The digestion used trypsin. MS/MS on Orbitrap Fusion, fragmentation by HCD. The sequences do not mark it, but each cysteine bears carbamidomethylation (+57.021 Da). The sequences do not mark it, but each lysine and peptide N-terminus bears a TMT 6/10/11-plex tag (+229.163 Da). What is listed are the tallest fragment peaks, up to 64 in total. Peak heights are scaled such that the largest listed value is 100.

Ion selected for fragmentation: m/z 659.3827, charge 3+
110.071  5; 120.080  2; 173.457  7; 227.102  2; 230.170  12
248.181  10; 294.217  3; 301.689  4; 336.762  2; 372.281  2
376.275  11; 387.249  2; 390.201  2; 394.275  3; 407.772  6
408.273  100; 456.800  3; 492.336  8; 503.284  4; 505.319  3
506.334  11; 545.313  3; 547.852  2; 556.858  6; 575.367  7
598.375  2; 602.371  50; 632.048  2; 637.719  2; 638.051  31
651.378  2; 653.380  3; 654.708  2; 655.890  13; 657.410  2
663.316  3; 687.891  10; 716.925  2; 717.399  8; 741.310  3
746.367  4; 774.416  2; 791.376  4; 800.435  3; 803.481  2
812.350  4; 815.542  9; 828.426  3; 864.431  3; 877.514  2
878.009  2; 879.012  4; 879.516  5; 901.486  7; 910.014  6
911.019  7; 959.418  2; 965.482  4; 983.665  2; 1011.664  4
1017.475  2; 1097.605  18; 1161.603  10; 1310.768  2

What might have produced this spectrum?
KIDPVTM(+15.99)DPEK
Confidence: very high

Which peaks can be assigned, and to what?
408.273 (b3++), 602.371 (y3), 638.051 (p-CH4SO+++), 1097.605 (y8-CH4SO), 230.170 (intact tag), 376.275 (y1), 506.334 (b5++), 687.891 (b8++), 1161.603 (y8), 815.542 (b3), 717.399 (y4), 901.486 (y6-CH4SO), 556.858 (b6++), 301.689 (y3++), 965.482 (y6), 1011.664 (b5), 456.800 (b4++), 864.431 (y5), 800.435 (y5-CH4SO), 505.319 (y2), 294.217 (b1++), 653.380 (p-H2O+++), 547.852 (b6-H2O++), 227.102 (internal PE), 1310.768 (b8-CH4SO), 983.665 (a5)